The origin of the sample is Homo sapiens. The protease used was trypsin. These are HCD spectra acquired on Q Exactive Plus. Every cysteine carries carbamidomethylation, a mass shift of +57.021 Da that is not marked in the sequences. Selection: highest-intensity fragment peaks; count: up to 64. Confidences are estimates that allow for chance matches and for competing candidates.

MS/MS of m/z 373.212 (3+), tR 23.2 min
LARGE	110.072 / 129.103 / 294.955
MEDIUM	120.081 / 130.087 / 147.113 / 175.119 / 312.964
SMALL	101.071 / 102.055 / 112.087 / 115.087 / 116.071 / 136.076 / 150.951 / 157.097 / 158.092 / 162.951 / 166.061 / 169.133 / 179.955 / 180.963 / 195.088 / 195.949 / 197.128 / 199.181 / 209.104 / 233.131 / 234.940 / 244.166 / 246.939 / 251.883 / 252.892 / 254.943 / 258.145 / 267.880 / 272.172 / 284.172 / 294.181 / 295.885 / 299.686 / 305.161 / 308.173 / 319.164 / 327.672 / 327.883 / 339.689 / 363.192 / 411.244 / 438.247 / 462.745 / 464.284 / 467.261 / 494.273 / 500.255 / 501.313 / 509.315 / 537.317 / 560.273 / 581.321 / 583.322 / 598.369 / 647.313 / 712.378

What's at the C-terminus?
Lysine [K].

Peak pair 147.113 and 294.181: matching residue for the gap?
The step is 147.068; phenylalanine (F) has residue mass 147.068 and matches it.

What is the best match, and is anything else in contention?
KM(ox)IQHAVFK
Match confidence: 0.95

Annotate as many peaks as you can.
imm(Q) 101.071, imm(H) 110.072, imm(F) 120.081, y1-H2O 129.103, y1-NH3 130.087, y1 147.113, y3++ 197.128, y2 294.181, int(HAV) 308.173, b5-NH3++ 319.164, b5++ 327.672, b6++ 363.192, y4 464.284, b4-NH3 500.255, y6-NH3 712.378